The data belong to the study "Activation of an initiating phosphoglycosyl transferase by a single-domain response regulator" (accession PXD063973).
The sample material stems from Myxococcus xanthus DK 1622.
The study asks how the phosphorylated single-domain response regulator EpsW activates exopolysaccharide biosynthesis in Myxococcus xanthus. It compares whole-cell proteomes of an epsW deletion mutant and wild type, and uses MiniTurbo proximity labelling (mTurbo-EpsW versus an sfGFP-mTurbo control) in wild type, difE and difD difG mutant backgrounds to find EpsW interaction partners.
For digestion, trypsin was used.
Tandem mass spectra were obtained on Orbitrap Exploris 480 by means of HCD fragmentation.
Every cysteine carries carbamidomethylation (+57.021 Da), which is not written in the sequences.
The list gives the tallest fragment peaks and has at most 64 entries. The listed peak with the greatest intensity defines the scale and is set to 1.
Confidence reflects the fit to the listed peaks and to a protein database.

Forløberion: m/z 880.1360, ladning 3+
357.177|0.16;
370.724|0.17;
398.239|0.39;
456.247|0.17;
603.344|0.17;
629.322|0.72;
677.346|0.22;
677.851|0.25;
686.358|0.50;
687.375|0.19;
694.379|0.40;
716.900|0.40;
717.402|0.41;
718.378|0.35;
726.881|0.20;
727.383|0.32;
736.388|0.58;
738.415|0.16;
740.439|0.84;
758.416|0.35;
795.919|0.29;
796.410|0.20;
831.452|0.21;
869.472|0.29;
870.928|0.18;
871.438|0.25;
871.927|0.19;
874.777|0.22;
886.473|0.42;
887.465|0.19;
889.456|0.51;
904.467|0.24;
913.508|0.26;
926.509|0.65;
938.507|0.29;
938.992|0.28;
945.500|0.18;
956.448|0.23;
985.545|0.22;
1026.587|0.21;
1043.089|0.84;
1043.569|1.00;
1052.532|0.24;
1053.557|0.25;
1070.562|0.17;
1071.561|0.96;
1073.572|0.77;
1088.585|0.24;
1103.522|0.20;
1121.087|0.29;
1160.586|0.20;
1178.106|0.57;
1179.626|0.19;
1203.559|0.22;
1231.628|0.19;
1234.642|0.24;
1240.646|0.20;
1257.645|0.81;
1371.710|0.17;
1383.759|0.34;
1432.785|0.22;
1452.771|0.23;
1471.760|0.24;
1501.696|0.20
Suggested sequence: VAINVGEVRLDGNDIFGEPVNIAAR [very likely, 90%]
Modifications: none; Chemical formula: C115H188N34O37; Calculated mass: 2637.3875 Da; Precursor mass error: -0.5 ppm; Explained intensity: 28%; Bond coverage: 9 of 24; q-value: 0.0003; Source protein: Adenylate/guanylate cyclase domain protein (MXAN_4188, Q1D4R0); Residues: 114-138; Species: Myxococcus xanthus; Measured neutral mass: 2637.386 Da
Labelled peaks: y20++ = 1071.56 | y7 = 740.44 | y10 = 1073.57 | y9 = 926.51 | y22++ = 1178.11 | b4 = 398.24 | b14++ isotope = 727.38 | y8 = 869.47 | y21++ = 1121.09 | y23++ = 1234.64 | b14 = 1452.77 | b14++ = 726.88 | y7++ = 370.72 | b12-H2O++ = 603.34